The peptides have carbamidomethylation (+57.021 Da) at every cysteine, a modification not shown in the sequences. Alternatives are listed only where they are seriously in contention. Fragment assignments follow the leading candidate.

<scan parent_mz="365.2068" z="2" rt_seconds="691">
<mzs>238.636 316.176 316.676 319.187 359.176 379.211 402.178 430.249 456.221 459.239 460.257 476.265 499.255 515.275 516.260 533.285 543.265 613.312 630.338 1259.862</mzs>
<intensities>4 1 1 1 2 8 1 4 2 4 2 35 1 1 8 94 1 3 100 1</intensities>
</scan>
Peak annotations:
| m/z | ion |
|---|---|
| 379.211 | y3+ |
| 476.265 | y4+ |
| 238.636 | y4++ |
| 533.285 | y5+ |
| 630.338 | y6+ |
| 459.239 | y4-NH3+ |
| 516.260 | y5-NH3+ |
| 613.312 | y6-NH3+ |
| 359.176 | GPGF internal |
ID: VPGPGFR
Certainty: 99%
PTMs: none; Elemental formula: C34H52N10O8; Monoisotopic mass: 728.3970 Da; Precursor error: +2.9 ppm; Intensity explained: 94%; Backbone bonds with an ion: 4 of 6; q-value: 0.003; Precursor neutral mass: 728.399 Da; Residues whose order the peaks leave open: G5-R7

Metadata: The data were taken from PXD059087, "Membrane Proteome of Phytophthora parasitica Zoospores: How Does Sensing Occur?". Sample organism: Phytophthora nicotianae. Conditions of this sample: material: zoospore flagella membrane fraction; time: zoospore stage; medium: V8 liquid medium, then 2% water agar for 7 days, zoospores released in water; extract: membrane-enriched (Mem-PER), SDS-PAGE gel band in-gel tryptic digest. enzyme=trypsin. Mass spectrometer: timsTOF Pro.